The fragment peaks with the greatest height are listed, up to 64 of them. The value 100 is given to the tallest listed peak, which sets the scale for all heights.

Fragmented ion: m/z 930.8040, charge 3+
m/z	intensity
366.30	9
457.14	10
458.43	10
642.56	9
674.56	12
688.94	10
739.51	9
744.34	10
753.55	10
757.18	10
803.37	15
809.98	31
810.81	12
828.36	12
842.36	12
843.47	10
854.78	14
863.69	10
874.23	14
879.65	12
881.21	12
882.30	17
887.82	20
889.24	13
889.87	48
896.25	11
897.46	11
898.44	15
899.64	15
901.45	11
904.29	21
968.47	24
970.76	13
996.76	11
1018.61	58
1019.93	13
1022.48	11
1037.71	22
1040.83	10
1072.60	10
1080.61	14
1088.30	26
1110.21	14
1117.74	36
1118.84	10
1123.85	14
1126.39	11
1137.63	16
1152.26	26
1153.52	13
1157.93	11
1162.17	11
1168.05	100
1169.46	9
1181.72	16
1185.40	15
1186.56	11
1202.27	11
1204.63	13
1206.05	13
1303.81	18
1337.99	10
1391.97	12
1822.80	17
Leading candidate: AANISPELLDLEASNAAAAPDEAVPQGR
How sure: very likely, 90%
Chemical formula: C118H192N34O44
Calculated mass: 2789.3832 Da
Mass error: +2.5 ppm
Bond coverage: 4 of 27
Taxon: Gallus gallus
Precursor neutral mass: 2789.390 Da
Interpreted peaks:
y23 2+ or b24 2+ 1168.05
b23 2+ 1117.74
y9 968.47
b19 1822.80
b11 1137.63
y12 1181.72
y24-H2O 2+ 1202.27
y10-NH3 1022.48
b5 or y4 457.14

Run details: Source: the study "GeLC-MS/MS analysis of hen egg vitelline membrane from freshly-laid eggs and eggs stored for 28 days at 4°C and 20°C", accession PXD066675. Sample from Gallus gallus. Recorded for this sample: strain: Lohmann Tradition laying hens; material: egg vitelline membrane; time: 28 days storage; treatment: storage at 4 °C. For digestion, trypsin was used. Acquisition instrument: LTQ Orbitrap Velos. Fragment m/z values are accurate only to about 0.5.